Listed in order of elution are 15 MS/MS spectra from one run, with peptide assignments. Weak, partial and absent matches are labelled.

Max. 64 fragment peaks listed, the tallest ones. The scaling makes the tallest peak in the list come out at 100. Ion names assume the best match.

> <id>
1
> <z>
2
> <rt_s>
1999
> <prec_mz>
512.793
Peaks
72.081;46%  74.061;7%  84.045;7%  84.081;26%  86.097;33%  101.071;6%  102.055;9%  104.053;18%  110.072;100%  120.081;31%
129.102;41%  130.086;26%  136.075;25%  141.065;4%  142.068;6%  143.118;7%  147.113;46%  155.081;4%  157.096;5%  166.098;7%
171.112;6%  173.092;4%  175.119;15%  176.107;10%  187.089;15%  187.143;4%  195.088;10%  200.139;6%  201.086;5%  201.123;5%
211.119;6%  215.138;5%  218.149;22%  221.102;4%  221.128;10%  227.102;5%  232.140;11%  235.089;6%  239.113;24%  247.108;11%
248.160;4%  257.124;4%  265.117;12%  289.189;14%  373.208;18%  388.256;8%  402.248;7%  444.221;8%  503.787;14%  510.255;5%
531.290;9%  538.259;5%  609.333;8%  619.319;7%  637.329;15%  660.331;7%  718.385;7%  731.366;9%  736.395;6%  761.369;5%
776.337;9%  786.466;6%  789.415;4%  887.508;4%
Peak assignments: none made
Assignment: none found

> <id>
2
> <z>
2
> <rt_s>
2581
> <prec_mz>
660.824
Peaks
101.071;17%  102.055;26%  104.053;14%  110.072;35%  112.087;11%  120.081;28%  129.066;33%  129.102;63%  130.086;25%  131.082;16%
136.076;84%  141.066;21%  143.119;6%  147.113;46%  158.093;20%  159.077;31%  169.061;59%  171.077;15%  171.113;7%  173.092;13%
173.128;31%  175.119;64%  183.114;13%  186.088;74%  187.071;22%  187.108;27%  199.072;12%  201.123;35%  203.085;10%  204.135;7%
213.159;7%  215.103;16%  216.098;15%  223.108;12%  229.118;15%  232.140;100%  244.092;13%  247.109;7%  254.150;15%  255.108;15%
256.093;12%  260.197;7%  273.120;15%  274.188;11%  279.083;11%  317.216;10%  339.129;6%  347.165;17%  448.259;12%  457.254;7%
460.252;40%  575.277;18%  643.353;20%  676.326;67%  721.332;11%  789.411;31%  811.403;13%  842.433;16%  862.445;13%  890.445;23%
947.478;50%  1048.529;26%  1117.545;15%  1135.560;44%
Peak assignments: y1 +R = 175.119; y2 +G = 232.140; y3 +D = 347.165; y4 +I = 460.252; y5 +D = 575.277; y6 +T = 676.326; y7 +I = 789.411; y9 +GT = 947.478; y10 +T = 1048.529; y11 +S = 1135.560; b2 +GQ = 186.088; b3 +S = 273.120; y11-H2O = 1117.545; b2-NH3 = 169.061; b3-H2O = 255.108; b3-NH3 = 256.093; a2 = 158.093; internal-TG-CO = 131.082; internal-TG-H2O = 141.066; internal-TG = 159.077; internal-DI-CO = 201.123; internal-QS = 216.098; internal-DI = 229.118; Q immonium = 101.071; R-NH3 immonium = 112.087
Assignment: GQSTGTITDIDGR
P(correct): 0.99
Competing matches: none found

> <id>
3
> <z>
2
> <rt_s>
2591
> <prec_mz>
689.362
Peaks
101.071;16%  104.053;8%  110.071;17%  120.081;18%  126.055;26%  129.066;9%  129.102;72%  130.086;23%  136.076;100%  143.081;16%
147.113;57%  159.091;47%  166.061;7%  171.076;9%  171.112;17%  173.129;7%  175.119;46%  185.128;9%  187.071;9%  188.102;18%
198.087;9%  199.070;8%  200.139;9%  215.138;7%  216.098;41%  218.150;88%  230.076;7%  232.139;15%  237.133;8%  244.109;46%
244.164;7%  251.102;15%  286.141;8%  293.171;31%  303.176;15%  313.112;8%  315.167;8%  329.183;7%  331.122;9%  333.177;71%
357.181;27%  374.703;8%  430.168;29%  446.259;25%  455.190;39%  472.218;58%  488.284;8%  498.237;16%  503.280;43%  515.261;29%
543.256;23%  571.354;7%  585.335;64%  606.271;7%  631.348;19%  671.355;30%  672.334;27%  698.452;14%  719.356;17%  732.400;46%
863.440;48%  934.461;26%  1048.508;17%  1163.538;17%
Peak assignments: none made
Assignment: none found

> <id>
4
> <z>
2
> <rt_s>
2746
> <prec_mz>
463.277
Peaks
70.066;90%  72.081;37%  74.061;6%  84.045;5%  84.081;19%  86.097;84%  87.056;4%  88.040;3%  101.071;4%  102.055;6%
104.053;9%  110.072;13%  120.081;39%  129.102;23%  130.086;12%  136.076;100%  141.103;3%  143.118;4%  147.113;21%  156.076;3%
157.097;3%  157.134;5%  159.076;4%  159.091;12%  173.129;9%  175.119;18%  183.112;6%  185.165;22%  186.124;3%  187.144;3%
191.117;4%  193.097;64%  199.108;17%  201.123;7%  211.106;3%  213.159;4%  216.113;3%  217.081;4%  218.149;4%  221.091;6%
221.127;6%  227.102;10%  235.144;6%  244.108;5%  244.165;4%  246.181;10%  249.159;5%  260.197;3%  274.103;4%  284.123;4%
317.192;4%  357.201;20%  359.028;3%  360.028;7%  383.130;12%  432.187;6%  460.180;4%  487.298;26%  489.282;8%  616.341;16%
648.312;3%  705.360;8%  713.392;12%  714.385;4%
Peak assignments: y1 +R = 175.119; y3 +AA = 317.192; y5 +GI = 487.298; y6 +E = 616.341; y7 +P = 713.392; y7++ = 357.201; b2 +LV = 213.159; a2 = 185.165; internal-PEG = 284.123; P immonium = 70.066; V immonium = 72.081; E-H2O immonium = 84.045; L/I immonium = 86.097; E immonium = 102.055
Assignment: LVPEGIAAR
P(correct): 0.65
Competing matches: none found

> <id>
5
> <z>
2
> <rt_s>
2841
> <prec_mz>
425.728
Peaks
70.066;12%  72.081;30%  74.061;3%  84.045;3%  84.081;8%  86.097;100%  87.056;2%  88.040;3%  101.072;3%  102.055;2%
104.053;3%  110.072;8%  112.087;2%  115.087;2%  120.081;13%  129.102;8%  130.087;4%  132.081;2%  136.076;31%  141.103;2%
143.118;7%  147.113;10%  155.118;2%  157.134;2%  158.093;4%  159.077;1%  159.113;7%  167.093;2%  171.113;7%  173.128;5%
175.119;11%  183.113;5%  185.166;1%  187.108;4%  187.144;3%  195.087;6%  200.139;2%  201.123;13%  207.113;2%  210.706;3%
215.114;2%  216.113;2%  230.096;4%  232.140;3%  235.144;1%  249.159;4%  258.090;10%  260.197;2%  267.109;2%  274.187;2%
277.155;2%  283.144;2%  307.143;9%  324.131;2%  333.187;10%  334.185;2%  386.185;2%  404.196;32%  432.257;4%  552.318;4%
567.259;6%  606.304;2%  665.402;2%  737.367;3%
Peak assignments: y1 +K = 147.113; y2 +C[+57.0215] = 307.143; y3 +P = 404.196; y4 +Y = 567.259; y6 +GL = 737.367; b2 +LG = 171.113; y1-H2O = 129.102; y1-NH3 = 130.087; y3-H2O = 386.185; a2 = 143.118; internal-PC[+57.0215]-CO = 230.096; internal-LY-CO = 249.159; internal-PC[+57.0215] = 258.090; internal-LY = 277.155; P immonium = 70.066; K-NH3 immonium = 84.081; L/I immonium = 86.097; Y immonium = 136.076
Assignment: LGLYPC[+57.0215]K
P(correct): 0.90
Competing matches: none found

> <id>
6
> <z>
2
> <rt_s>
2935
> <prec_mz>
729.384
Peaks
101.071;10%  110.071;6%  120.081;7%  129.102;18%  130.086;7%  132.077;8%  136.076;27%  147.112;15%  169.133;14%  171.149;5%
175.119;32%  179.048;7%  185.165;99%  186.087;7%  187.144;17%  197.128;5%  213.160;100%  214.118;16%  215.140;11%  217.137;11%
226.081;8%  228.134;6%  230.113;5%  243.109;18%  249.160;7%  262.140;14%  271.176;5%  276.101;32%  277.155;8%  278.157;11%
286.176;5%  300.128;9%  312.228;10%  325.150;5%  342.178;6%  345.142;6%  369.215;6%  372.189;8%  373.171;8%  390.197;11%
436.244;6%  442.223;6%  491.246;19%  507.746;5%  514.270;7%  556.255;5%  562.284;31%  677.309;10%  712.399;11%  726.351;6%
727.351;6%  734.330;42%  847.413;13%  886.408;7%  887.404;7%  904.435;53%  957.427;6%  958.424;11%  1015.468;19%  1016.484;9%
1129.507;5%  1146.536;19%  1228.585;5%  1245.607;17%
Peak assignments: none made
Assignment: no peptide assigned

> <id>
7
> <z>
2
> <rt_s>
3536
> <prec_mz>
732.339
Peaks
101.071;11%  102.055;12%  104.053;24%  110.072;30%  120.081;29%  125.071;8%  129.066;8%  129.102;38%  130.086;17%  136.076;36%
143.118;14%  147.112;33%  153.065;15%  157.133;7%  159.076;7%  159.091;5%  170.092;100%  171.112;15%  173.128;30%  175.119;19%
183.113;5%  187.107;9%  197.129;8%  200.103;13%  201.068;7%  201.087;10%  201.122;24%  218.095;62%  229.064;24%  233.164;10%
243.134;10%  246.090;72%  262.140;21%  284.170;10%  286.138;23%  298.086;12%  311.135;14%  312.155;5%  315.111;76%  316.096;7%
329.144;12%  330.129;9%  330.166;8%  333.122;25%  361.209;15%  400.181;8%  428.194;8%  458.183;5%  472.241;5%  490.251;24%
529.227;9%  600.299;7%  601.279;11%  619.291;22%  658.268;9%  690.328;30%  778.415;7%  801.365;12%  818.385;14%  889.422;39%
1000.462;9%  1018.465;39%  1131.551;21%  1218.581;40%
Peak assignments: y1 +K = 147.112; y2 +D = 262.140; y3 +V = 361.209; y4 +E = 490.251; y5 +E = 619.291; y6 +A = 690.328; y7 +Q = 818.385; y8 +A = 889.422; y9 +E = 1018.465; y10 +I = 1131.551; y11 +S = 1218.581; b2 +NM = 246.090; b3 +S = 333.122; y1-H2O = 129.102; y1-NH3 = 130.086; y4-H2O = 472.241; y5-H2O = 601.279; y7-NH3 = 801.365; y9-H2O = 1000.462; b2-NH3 = 229.064; b3-H2O = 315.111; b3-NH3 = 316.096; b4-H2O = 428.194; a2 = 218.095; internal-SI-CO = 173.128; internal-SI-H2O = 183.113; internal-AQ = 200.103; internal-EA = 201.087; internal-SI = 201.122; internal-IE = 243.134; internal-EAQ-H2O = 311.135; internal-SIE-H2O = 312.155; internal-EAQ = 329.144; internal-AEE = 330.129; internal-SIE = 330.166; internal-EAQA = 400.181; Q immonium = 101.071; E immonium = 102.055; M immonium = 104.053
Assignment: NMSIEAQAEEVDK
P(correct): 0.99
Competing matches: none found

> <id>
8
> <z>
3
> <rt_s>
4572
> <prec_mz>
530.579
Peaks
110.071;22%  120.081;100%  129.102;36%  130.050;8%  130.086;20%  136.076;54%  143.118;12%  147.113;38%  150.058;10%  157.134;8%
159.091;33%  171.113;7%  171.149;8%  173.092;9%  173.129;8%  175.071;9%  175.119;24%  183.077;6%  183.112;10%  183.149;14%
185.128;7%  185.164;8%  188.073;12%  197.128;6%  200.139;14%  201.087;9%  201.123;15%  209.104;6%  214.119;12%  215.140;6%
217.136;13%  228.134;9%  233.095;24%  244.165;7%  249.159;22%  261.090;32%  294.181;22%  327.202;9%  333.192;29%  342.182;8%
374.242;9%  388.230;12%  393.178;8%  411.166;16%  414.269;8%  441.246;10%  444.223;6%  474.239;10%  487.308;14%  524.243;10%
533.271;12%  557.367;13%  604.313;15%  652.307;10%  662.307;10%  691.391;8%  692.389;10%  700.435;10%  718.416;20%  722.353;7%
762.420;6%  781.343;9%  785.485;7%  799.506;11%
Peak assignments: y1 +K = 147.113; y2 +W = 333.192; y4 +AE = 533.271; y5 +E = 662.307; b4 = 411.166; b5 +I = 524.243; b6 +Q = 652.307; b7 +E = 781.343; y1-H2O = 129.102; y1-NH3 = 130.086; y3-H2O = 444.223; a2 = 175.071; H immonium = 110.071; F immonium = 120.081; W immonium = 159.091
Assignment: DSAHIQEFEAEWK
P(correct): 0.98
Competing matches: none found

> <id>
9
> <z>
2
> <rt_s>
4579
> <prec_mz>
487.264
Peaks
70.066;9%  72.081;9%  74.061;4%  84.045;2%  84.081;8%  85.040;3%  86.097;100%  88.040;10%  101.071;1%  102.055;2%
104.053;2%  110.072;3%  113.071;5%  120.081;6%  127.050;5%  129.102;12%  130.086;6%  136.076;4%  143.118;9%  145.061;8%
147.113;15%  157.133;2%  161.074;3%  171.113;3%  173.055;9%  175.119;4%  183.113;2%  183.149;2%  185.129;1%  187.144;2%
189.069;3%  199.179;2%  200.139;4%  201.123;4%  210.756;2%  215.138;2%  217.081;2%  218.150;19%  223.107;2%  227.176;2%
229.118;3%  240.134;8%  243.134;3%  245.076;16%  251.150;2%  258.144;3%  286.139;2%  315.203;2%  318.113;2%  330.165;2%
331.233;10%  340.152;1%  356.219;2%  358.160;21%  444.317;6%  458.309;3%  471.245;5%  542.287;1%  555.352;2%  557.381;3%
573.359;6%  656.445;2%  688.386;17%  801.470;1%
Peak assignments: y1 +K = 147.113; y2 +A = 218.150; y3 +L = 331.233; y4 +L = 444.317; y5 +E = 573.359; y6 +D = 688.386; y7 +L = 801.470; b2 +DG = 173.055; b3 +L = 286.139; y1-H2O = 129.102; y1-NH3 = 130.086; y2-H2O = 200.139; y2-NH3 = 201.123; y5-H2O = 555.352; a1 = 88.040; a2 = 145.061; a3 = 258.144; internal-GL-CO = 143.118; internal-LA-CO = 157.133; internal-GL = 171.113; internal-LA = 185.129; internal-LL-CO = 199.179; internal-EL-CO = 215.138; internal-DE-CO = 217.081; internal-LL = 227.176; internal-LD = 229.118; internal-EL = 243.134; internal-DE = 245.076; internal-LDE-H2O = 340.152; internal-ELL = 356.219; internal-LDE = 358.160; internal-LDEL = 471.245; E-H2O immonium = 84.045; K-NH3 immonium = 84.081; L/I immonium = 86.097; E immonium = 102.055
Assignment: DGLDELLAK
P(correct): 0.98
Competing matches: none found

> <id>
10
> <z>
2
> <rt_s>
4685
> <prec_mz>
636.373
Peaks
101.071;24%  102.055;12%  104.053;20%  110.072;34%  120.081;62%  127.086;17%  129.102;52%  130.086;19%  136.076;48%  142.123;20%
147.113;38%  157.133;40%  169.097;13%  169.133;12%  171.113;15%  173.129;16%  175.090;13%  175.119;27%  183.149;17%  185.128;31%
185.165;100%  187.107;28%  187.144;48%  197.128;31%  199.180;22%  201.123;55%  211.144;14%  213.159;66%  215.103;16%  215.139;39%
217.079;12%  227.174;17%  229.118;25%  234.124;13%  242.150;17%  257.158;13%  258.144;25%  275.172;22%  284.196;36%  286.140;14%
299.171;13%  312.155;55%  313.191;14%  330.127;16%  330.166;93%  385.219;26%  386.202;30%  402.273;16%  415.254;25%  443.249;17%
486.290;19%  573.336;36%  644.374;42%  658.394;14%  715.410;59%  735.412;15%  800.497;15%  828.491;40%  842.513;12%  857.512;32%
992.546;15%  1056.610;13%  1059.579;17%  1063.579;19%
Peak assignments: y1 +K = 147.113; y2 +Q = 275.172; y5 +GLQ = 573.336; y6 +A = 644.374; y7 +A = 715.410; y8 +L = 828.491; y10 +DI = 1056.610; b2 +LT = 215.139; b3 +D = 330.166; b4 +I = 443.249; y1-H2O = 129.102; y1-NH3 = 130.086; y2-H2O = 257.158; y2-NH3 = 258.144; y3-H2O = 385.219; y3-NH3 = 386.202; b2-H2O = 197.128; b3-H2O = 312.155; a2 = 187.144; a4 = 415.254; internal-AGL = 242.150; internal-GLQ = 299.171; Q immonium = 101.071
Assignment: LTDILAAGLQQK as its M+1 isotope
P(correct): 0.90
Competing matches: none found

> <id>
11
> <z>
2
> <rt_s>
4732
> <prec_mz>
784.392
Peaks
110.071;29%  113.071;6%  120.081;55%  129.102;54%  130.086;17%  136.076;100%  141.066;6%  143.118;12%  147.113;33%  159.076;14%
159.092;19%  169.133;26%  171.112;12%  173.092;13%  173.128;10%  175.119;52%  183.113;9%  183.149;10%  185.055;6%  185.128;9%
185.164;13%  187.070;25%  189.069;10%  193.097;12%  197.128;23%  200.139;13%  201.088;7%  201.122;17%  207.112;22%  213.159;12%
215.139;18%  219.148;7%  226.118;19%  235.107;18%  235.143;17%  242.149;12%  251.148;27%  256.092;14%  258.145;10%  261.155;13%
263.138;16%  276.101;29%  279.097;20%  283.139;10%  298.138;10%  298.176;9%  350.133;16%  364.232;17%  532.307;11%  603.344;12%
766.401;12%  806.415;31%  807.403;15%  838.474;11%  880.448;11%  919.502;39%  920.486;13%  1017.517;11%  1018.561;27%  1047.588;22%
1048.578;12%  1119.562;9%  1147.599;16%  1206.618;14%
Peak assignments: y1 +R = 175.119; y6 = 806.415; y7 +L = 919.502; y8 +V = 1018.561; y9 +E = 1147.599; b2 +GE = 187.070; b3-H2O = 256.092; a2 = 159.076; F immonium = 120.081
Assignment: GESFEVLC[+57.0215]ETIKR
P(correct): 0.90
Competing matches: none found

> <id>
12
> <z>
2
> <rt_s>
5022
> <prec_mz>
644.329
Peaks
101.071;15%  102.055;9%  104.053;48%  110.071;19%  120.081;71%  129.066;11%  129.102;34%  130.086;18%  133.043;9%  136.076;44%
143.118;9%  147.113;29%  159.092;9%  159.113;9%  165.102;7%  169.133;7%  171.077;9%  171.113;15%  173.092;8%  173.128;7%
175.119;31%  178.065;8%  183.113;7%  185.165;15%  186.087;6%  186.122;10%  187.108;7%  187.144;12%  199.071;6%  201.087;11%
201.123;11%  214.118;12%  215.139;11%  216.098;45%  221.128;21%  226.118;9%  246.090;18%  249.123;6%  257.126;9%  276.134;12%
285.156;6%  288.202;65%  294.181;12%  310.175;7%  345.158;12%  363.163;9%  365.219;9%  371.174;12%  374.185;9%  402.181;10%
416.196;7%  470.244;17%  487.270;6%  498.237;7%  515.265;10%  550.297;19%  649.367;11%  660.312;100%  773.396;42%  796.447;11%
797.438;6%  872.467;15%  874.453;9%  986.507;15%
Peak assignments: none made
Assignment: none found

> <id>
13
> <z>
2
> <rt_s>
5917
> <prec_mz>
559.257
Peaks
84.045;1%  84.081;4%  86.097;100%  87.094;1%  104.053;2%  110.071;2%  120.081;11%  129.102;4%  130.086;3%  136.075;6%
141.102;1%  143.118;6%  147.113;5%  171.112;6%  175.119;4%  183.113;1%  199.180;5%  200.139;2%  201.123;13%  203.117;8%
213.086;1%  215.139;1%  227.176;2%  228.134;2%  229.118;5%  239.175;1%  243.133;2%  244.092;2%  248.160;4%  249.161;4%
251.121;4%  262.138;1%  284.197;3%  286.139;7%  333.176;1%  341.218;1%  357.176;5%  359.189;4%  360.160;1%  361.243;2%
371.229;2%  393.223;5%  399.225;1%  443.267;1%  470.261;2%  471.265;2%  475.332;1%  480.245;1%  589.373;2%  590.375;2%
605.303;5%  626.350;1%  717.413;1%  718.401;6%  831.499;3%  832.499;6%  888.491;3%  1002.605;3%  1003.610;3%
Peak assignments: y1 +K = 147.113; y2 +D = 262.138; y3 +A = 333.176; y4 +F = 480.245; y1-H2O = 129.102; y1-NH3 = 130.086; a2 = 251.121; internal-DL-CO = 201.123; internal-DL = 229.118; internal-MDL = 360.160; K-NH3 immonium = 84.081; L/I immonium = 86.097; M immonium = 104.053; F immonium = 120.081
Assignment: FMMDLFADK
P(correct): 0.30
Competing matches: FMMDIFADK - 0.30
Leucine and isoleucine cannot be told apart here.

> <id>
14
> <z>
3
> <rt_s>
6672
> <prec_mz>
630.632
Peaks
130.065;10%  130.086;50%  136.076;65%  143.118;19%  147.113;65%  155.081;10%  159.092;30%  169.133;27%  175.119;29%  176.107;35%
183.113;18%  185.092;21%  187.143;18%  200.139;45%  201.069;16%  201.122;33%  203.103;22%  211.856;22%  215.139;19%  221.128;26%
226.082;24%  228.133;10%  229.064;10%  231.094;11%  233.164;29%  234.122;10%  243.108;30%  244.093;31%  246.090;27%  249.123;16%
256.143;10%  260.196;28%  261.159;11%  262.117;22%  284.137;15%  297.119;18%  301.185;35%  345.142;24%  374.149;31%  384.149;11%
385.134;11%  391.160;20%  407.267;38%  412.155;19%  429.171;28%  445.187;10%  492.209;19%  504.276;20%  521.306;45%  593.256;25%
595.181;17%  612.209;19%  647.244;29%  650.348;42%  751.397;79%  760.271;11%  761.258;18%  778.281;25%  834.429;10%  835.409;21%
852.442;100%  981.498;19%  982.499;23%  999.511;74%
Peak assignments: y1 +K = 147.113; y2 +L = 260.196; y3 +F = 407.267; y4 +N = 521.306; y4++ = 261.159; y5 +E = 650.348; y6 +T = 751.397; y7 +T = 852.442; y8 +F = 999.511; b2 +MN = 246.090; b3 +Q = 374.149; b4 +A = 445.187; b6 +DS = 647.244; b7 +M = 778.281; y1-NH3 = 130.086; y4-NH3 = 504.276; y7-H2O = 834.429; y7-NH3 = 835.409; y8-H2O = 981.498; b2-NH3 = 229.064; b7-H2O = 760.271; b7-NH3 = 761.258; internal-TT-H2O = 185.092; internal-TT = 203.103; internal-FT-CO = 221.128; internal-EN-H2O = 226.082; internal-NF-CO = 234.122; internal-NQ = 243.108; internal-EN = 244.093; internal-FT = 249.123; internal-NF = 262.117; internal-TEN = 345.142; internal-ENF = 391.160; internal-NQAD = 429.171; internal-TENF = 492.209; y8-H2O 13C = 982.499
Assignment: MNQADSMIFTTENFLK
P(correct): 0.99
Competing matches: none found

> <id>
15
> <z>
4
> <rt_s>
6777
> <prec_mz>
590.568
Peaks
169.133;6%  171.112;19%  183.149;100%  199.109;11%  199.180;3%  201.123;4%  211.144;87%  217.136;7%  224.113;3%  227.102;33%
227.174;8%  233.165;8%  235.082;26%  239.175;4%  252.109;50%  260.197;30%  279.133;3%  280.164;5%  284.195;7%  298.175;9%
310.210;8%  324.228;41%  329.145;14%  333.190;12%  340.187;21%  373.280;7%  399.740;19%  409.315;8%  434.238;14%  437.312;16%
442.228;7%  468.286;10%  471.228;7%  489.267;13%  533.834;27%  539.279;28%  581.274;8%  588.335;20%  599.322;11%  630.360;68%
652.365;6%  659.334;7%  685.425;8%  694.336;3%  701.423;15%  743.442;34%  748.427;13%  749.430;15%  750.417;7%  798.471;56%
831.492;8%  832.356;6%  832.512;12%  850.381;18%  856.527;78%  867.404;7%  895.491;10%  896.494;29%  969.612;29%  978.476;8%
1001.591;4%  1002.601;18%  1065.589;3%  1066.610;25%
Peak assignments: none made
Assignment: not identified

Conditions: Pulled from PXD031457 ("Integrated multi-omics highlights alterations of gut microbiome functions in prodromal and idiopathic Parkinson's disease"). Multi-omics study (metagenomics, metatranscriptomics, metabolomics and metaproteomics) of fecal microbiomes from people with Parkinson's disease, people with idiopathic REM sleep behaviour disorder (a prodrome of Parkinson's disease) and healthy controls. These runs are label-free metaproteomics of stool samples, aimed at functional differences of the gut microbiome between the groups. Proteins were digested with trypsin. Note that the instrument was Q Exactive HF.